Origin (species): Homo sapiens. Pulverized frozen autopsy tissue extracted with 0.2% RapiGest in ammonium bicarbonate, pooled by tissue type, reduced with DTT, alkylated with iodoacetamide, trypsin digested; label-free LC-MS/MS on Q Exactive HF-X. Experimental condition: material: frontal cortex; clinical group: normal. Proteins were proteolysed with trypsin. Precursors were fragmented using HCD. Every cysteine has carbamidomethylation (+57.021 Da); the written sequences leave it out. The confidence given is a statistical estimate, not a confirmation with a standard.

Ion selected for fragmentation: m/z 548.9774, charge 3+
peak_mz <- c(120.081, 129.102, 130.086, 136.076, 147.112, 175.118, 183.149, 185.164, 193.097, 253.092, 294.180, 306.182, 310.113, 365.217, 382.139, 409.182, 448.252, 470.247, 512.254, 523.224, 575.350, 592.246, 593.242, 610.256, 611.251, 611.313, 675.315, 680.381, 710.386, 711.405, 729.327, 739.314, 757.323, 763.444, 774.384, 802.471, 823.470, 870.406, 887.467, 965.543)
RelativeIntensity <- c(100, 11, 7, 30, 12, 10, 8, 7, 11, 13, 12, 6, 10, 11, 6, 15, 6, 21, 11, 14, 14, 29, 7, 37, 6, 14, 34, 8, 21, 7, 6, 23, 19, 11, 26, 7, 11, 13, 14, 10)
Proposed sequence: RQGQPIYNISSLLR (fairly confident, 90%)
Modified residues: none
Formula: C72H121N23O21
Theoretical neutral mass: 1643.9107 Da
Error: -0.2 ppm
Share of listed intensity explained: 16%
Organism: Homo sapiens
Stretches of unproven order: R1-Q4, P5-I6, N8-I9, S10-L13
Fragment annotation: 175.118: y1 | 575.350: y5 | 802.471: y7 | 965.543: y8 | 470.247: b4 | 680.381: b6 | 136.076: imm(Y)